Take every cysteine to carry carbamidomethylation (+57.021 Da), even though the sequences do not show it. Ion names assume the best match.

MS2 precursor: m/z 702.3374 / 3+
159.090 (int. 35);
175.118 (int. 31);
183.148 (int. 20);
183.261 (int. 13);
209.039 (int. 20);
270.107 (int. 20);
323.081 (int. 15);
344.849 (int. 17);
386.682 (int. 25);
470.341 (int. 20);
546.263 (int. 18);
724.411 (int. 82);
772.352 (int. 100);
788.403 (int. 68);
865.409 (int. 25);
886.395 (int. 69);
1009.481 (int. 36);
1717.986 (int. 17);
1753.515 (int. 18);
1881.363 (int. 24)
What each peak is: y6 at 772.352; y7 at 886.395; b9 at 1009.481; Imm-W at 159.090; y1 at 175.118; y6++ at 386.682; y4 at 546.263
Ranking: {"GKSTATYWNPLNPENQER": 0.90}
Formula: C91H137N27O31
Mass error: -3.3 ppm
Share of listed intensity explained: 47%
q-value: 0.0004
Precursor neutral mass: 2103.990 Da
Order not fixed by the main ion series: G1-N9, P10-L11, P13-E14, N15-E17

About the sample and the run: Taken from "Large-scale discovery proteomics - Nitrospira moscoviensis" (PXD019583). The sample originates from Nitrospira moscoviensis. The sample: run type: fraction series; strain: M-1; genome: NZ_CP011801.1; material: cells; medium: NOB mineral salts medium with nitrite; setting: membrane bioreactor, steady state; extract: soluble protein fraction, high pH reversed-phase fractionated; fraction: high pH fraction 5. Digestion was done with trypsin. MS used: Q Exactive.